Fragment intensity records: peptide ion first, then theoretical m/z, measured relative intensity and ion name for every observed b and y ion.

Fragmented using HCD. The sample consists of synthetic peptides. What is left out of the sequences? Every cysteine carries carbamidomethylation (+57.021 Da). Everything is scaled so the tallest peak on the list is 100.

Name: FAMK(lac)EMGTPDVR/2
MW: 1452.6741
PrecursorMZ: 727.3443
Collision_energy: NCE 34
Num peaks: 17
175.119 26 y(1)
219.113 35 b(2)
274.187 98 y(2)
350.153 5 b(3)
389.214 1 y(3)
486.267 26 y(4)
550.269 6 b(4)
552.771 2 y(9)²⁺
587.315 9 y(5)
618.292 2 y(10)²⁺
644.336 51 y(6)
679.312 5 b(5)
775.377 73 y(7)
904.419 100 y(8)
1104.535 46 y(9)
1235.576 22 y(10)
1306.613 5 y(11)

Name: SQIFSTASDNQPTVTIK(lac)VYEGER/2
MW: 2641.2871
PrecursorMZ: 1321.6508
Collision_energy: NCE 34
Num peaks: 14
175.119 27 y(1)
216.098 66 b(2)
329.182 33 b(3)
361.183 24 y(3)
490.226 11 y(4)
653.289 32 y(5)
752.357 30 y(6)
952.473 54 y(7)
1065.557 21 y(8)
1166.605 40 y(9)
1463.774 100 y(12)
1705.875 12 y(14)
1907.935 11 y(16)
1978.972 9 y(17)

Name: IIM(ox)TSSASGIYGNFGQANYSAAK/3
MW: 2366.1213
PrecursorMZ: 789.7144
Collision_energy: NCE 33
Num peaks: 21
147.113 23 y(1)
218.150 19 y(2)
227.175 29 b(2)
289.187 18 y(3)
327.166 4 y(6)²⁺
374.211 25 b(3)
376.219 45 y(4)
475.258 16 b(4)
539.282 23 y(5)
653.325 36 y(6)
720.360 8 b(7)
724.362 53 y(7)
807.392 7 b(8)
852.421 12 y(8)
864.413 20 b(9)
909.442 100 y(9)
977.497 13 b(10)
1056.511 22 y(10)
1170.554 14 y(11)
1227.575 33 y(12)
1390.639 15 y(13)

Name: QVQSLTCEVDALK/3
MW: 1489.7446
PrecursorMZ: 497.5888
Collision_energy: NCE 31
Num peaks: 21
147.113 100 y(1)
228.134 33 b(2)
260.197 66 y(2)
273.168 3 y(5)²⁺
331.234 25 y(3)
356.193 16 b(3)
417.705 34 y(7)²⁺
446.261 77 y(4)
468.229 20 y(8)²⁺
545.329 61 y(5)
556.309 18 b(5)
632.316 6 y(11)²⁺
657.357 6 b(6)
674.372 80 y(6)
681.850 3 y(12)²⁺
817.387 7 b(7)
834.403 83 y(7)
935.450 22 y(8)
946.430 5 b(8)
1135.566 3 y(10)
1160.525 4 b(10)

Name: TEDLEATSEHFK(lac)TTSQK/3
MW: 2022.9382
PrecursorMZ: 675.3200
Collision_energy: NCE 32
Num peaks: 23
147.113 44 y(1)
231.098 100 b(2)
275.171 13 y(2)
346.124 76 b(3)
362.203 14 y(3)
456.245 2 y(7)²⁺
459.209 3 b(4)
524.775 9 y(8)²⁺
564.299 13 y(5)
588.251 7 b(5)
589.296 7 y(9)²⁺
632.812 9 y(10)²⁺
683.336 25 y(11)²⁺
718.854 40 y(12)²⁺
764.415 31 y(6)
783.376 33 y(13)²⁺
839.918 4 y(14)²⁺
897.431 82 y(15)²⁺
911.483 29 y(7)
961.953 7 y(16)²⁺
1048.542 19 y(8)
1177.585 4 y(9)
1365.664 9 y(11)